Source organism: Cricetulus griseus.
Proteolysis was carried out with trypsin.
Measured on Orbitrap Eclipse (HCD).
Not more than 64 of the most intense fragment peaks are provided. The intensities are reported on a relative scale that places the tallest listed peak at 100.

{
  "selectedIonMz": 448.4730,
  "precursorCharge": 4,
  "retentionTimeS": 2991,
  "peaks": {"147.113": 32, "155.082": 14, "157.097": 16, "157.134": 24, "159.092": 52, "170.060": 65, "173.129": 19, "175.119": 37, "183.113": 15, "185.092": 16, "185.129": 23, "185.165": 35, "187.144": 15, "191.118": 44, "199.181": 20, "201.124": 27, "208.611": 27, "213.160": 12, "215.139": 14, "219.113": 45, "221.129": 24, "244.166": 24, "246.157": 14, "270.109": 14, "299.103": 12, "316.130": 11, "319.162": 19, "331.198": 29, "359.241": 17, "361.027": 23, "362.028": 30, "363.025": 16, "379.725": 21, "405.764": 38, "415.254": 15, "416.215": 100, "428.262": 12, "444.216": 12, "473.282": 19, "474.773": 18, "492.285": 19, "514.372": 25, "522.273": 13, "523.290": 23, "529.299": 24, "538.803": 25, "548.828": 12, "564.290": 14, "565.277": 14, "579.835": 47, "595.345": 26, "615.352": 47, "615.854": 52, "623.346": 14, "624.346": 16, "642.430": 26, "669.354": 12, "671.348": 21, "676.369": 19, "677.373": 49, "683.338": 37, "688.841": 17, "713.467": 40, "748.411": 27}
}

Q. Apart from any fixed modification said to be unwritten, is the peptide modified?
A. None to report.

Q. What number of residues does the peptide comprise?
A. Peptide length = 15 residues.

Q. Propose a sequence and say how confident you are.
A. WEVDEMKDTKLPGDK, probability 0.99

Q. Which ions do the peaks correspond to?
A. 416.215 = y4; 159.092 = immonium W; 147.113 = y1; 208.611 = y4++; 529.299 = y5; 379.725 = y7++; 492.285 = y9-H2O++; 319.162 = y3; 688.841 = y12++; 270.109 = PGD internal; 444.216 = precursor-NH3++++; 316.130 = b2

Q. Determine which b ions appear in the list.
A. b2.